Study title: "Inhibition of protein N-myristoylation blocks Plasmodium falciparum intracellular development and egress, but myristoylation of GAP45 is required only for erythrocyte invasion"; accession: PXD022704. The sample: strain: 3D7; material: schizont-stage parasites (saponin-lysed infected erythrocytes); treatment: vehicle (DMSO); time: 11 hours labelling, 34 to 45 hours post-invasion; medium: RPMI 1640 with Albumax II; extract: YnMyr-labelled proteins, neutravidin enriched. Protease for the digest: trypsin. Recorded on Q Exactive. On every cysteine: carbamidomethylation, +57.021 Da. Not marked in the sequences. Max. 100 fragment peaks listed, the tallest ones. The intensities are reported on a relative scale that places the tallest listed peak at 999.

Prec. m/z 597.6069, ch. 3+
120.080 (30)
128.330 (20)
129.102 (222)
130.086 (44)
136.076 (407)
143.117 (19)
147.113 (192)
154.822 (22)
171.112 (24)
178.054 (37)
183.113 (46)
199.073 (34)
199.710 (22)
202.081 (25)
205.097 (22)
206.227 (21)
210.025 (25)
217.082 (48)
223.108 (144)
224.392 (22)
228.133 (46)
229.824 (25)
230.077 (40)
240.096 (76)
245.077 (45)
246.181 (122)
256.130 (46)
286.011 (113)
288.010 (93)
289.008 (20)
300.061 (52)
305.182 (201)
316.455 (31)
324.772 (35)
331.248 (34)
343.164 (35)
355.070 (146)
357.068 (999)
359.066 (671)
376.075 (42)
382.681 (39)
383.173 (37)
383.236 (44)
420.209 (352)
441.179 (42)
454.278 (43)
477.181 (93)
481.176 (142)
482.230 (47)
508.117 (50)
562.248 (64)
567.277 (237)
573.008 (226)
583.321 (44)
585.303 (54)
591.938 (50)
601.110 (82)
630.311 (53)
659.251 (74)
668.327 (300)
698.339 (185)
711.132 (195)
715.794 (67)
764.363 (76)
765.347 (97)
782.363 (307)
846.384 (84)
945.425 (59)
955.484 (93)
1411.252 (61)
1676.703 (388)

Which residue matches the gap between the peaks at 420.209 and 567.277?
Gap: 147.068 | Match: phenylalanine (F) | Residue mass: 147.068

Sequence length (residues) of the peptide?
Peptide length = 15 residues.

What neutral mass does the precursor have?
Neutral mass: 1789.799 Da; formula: (m/z − 1.00728) × 3.

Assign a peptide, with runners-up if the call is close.
KKEEDESYNTFN[+0.9840]GTK, probability 0.99

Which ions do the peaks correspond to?
120.080 = imm. F | 129.102 = b2^2 | 130.086 = y1-NH3 | 136.076 = imm. Y | 147.113 = y1 | 305.182 = y3 | 382.681 = y7-H2O^2 | 383.173 = y7-NH3^2 | 420.209 = y4 | 562.248 = b9^2 | 567.277 = y5 | 591.938 = prec-NH3^3 | 630.311 = b5 | 668.327 = y6 | 764.363 = y7-H2O | 765.347 = y7-NH3 | 782.363 = y7 | 846.384 = b7 | 945.425 = y8

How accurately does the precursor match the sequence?
Calculation gives m/z 597.6075, hence an error of -1.0 ppm.

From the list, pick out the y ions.
y1, y3, y4, y5, y6, y7 and y8.